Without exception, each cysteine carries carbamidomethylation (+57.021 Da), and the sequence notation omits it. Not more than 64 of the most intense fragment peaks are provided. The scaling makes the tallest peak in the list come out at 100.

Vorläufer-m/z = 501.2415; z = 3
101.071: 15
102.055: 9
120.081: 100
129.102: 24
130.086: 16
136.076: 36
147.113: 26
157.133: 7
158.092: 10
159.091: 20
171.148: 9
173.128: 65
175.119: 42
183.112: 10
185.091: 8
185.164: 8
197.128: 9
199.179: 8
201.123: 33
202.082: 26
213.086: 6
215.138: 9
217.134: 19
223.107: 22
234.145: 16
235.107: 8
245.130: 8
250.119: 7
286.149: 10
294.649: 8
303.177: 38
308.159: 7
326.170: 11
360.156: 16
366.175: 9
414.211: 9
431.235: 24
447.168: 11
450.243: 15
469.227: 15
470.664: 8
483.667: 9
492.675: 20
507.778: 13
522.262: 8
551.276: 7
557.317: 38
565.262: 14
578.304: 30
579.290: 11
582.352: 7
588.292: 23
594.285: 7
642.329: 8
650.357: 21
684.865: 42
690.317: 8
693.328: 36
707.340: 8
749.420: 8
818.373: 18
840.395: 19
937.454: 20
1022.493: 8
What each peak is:
101.071,imm(Q)
120.081,imm(F)
136.076,imm(Y)
158.092,y_1-17
173.128,a_2
175.119,y_1
183.112,b_2-18
201.123,b_2
202.082,SN internal
217.134,PF-28 internal
245.130,PF internal
286.149,y_3-17
303.177,y_3
360.156,PFD internal
414.211,y_4-17
431.235,y_4
469.227,y_8^2
565.262,b_5
578.304,y_5
693.328,y_6
840.395,y_7
937.454,y_8
Candidate: SLSNYPFDFQGAR
Reliability: confident
Alternatives: n/a
Calculated monoisotopic mass: 1500.6997 Da | Bond coverage: 8 of 12 | From protein: Ectonucleoside triphosphate diphosphohydrolase 1 (ENTPD1, P49961) | Location: 155-167 | Order not shown by the fragments: S1-L2, S3-Y5, G11-A12

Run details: Sample species: Homo sapiens. Sample conditions: material: colorectal tissue, microdissected cells (FFPE); clinical group: normal mucosa. Proteins were proteolysed with trypsin. Peptide fragmentation: HCD.